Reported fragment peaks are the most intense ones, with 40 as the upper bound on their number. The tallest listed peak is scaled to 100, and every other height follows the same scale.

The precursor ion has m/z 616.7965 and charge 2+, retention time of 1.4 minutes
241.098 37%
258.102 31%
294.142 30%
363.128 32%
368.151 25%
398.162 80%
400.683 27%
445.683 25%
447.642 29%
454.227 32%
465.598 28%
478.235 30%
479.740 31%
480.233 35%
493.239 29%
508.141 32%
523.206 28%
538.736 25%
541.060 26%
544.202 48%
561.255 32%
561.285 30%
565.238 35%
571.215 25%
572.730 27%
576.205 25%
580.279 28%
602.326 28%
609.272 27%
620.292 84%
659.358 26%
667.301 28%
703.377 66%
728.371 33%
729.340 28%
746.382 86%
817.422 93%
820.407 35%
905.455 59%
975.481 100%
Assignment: EQASASGAQK(carb)GR [unlikely]
Measured neutral mass: 1231.578 Da
Matched peaks:
m/z 258.102: b2
m/z 398.162: b4-H2O
m/z 479.740: y10-NH3^2
m/z 602.326: y5
m/z 659.358: y6
m/z 728.371: y7-H2O
m/z 746.382: y7
m/z 817.422: y8
m/z 975.481: y10

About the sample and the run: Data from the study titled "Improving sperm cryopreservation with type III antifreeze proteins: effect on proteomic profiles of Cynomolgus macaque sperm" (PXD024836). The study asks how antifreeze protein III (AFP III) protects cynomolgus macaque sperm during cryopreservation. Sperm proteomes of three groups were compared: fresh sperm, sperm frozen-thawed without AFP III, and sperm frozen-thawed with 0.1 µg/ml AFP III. Recorded for this sample: organism: Macaca fascicularis; material: sperm. The proteins underwent trypsin digestion. MS instrument: timsTOF Pro.